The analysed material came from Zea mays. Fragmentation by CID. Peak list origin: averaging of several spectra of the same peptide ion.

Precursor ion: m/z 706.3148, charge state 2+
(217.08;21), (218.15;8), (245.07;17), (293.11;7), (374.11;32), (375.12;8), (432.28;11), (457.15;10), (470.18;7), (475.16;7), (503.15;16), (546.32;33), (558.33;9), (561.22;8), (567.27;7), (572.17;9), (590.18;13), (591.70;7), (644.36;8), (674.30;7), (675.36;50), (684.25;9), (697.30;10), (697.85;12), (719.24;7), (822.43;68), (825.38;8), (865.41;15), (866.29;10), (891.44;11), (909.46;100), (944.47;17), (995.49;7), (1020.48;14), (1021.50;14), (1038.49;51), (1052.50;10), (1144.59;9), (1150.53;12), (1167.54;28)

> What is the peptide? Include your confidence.
DEEESFENTLAK
Est. probability: 99%

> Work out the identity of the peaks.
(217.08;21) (a2), (218.15;8) (y2), (245.07;17) (b2), (293.11;7) (?), (374.11;32) (b3), (375.12;8) (b3 M+1), (432.28;11) (y4), (457.15;10) (?), (470.18;7) (?), (475.16;7) (a4), (503.15;16) (b4), (546.32;33) (y5), (558.33;9) (?), (561.22;8) (?), (567.27;7) (?), (572.17;9) (b5-H2O), (590.18;13) (b5), (591.70;7) (?), (644.36;8) (?), (674.30;7) (?), (675.36;50) (y6), (684.25;9) (?), (697.30;10) (parent-H2O^2), (697.85;12) (?), (719.24;7) (b6-H2O), (822.43;68) (y7), (825.38;8) (?), (865.41;15) (?), (866.29;10) (b7), (891.44;11) (y8-H2O), (909.46;100) (y8), (944.47;17) (?), (995.49;7) (?), (1020.48;14) (y9-H2O), (1021.50;14) (y9-H2O M+1), (1038.49;51) (y9), (1052.50;10) (?), (1144.59;9) (?), (1150.53;12) (?), (1167.54;28) (y10)

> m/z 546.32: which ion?
m/z: 546.32 | Ion: y5 | Description: the last 5 residues (NTLAK), charge 1+

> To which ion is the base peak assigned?
You are looking at y8 at m/z 909.46, which corresponds to the last 8 residues (SFENTLAK), charge 1+.

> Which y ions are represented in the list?
y2, y4, y5, y6, y7, y8, y9 and y10.

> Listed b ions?
b2, b3, b4, b5 and b7.